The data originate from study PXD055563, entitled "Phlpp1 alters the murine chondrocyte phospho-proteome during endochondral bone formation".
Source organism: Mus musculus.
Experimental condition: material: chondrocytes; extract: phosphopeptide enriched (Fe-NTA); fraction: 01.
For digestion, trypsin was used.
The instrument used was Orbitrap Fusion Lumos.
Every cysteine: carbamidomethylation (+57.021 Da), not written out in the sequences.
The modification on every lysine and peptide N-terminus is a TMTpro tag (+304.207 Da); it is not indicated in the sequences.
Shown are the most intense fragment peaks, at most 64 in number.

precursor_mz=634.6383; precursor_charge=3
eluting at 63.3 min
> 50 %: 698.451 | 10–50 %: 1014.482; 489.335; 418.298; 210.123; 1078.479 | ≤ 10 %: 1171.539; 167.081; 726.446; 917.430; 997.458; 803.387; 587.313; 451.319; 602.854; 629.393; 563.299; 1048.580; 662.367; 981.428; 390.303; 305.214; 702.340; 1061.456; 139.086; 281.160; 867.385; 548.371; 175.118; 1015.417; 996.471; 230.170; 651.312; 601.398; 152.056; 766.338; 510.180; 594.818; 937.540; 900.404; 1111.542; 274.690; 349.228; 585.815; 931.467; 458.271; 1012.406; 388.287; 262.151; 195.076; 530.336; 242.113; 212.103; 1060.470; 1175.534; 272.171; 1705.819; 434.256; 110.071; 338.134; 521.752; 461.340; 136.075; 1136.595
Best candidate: IAAS[+79.9663]PPNTDEM[+15.9949]ISR
Chance of being right: 0.99
Monoisotopic mass: 1900.8926 Da
Error: +0.2 ppm
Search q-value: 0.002
Protein match: TGF-beta-activated kinase 1 and MAP3K7-binding protein 2 (Tab2, Q99K90)
Position in protein: 369-382
Organism: Mus musculus
Observed mass: 1900.893 Da
Cleavage: one end was not made by the enzyme
Residues whose order the peaks leave open: A3-S4, E10-I12
Explained peaks: 175.118 = y1 +R, 262.151 = y2 +S, 651.312 = y5 +EM[+15.9949]I, 766.338 = y6 +D, 867.385 = y7 +T, 981.428 = y8 +N, 1078.479 = y9 +P, 1175.534 = y10 +P, 418.298 = b1 +I, 489.335 = b2 +A, 458.271 = y4-CH4SO, 587.313 = y5-CH4SO, 702.340 = y6-CH4SO, 803.387 = y7-CH4SO, 917.430 = y8-CH4SO, 1014.482 = y9-CH4SO, 1060.470 = y9-H2O, 1061.456 = y9-NH3, 1111.542 = y10-CH4SO, 629.393 = b4-H3PO4, 726.446 = b5-H3PO4, 937.540 = b7-H3PO4, 390.303 = a1, 461.340 = a2, 305.214 = cleaved tag